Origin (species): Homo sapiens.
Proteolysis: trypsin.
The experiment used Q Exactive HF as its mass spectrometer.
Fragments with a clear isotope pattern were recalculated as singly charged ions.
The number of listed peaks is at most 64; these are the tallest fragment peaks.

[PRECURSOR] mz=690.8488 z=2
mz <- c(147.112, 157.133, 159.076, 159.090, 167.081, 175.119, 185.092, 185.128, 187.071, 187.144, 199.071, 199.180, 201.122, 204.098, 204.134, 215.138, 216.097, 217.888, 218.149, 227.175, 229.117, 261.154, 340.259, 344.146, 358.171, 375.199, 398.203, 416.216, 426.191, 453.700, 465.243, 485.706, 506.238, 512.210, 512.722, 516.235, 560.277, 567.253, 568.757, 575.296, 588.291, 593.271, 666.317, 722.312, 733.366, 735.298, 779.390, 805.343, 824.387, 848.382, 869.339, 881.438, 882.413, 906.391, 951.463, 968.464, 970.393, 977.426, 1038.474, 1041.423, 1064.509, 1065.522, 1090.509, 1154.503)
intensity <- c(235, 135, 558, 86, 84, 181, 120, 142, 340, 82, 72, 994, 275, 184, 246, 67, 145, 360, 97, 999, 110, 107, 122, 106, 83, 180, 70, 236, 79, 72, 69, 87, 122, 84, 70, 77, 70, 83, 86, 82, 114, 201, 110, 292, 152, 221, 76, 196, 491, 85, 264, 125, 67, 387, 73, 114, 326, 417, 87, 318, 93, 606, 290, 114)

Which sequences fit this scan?
LLLATM[+15.9949]ESMNGGK
Estimated probability: 99%

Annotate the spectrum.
{"147.112": "y1", "204.134": "y2", "261.154": "y3", "375.199": "y4", "506.238": "y5", "593.271": "y6", "722.312": "y7", "869.339": "y8", "970.393": "y9", "485.706": "y9^2+", "1041.423": "y10", "1154.503": "y11", "227.175": "b2", "340.259": "b3", "358.171": "y4-17", "805.343": "y8-64", "906.391": "y9-64", "453.700": "y9-64^2+", "512.210": "y10-18^2+", "568.757": "y11-18^2+", "199.180": "a2"}

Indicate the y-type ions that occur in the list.
y1, y2, y3, y4, y5, y6, y7, y8, y9, y10 and y11.

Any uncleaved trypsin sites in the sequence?
The peptide contains none.

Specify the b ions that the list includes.
b2 and b3.